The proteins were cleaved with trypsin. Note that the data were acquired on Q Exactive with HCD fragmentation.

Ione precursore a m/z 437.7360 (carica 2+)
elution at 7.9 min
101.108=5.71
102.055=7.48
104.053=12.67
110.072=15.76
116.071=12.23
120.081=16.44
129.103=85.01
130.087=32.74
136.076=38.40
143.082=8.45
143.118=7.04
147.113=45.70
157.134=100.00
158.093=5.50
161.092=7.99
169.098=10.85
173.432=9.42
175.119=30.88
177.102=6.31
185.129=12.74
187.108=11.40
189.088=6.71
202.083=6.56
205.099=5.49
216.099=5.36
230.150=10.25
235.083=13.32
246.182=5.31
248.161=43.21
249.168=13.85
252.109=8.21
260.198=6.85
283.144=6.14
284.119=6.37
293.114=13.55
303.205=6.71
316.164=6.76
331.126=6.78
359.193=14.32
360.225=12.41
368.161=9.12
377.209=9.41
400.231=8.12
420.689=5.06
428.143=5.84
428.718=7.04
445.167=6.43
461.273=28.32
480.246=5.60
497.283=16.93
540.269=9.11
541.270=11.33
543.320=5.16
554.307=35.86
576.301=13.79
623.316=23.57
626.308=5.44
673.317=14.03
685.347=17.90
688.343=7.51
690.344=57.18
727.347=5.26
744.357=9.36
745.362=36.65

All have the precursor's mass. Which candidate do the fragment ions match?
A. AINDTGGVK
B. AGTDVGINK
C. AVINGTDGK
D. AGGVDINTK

A, namely AINDTGGVK.

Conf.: 0.99
Annotation:
- Imm-K, 101.108
- y1-H2O, 129.103
- y1-NH3, 130.087
- y1, 147.113
- a2, 157.134
- b2, 185.129
- TGG internal, 216.099
- y2, 246.182
- y3, 303.205
- NDT internal, 331.126
- y4, 360.225
- y5, 461.273
- y6, 576.301
- y7-NH3, 673.317
- y7, 690.344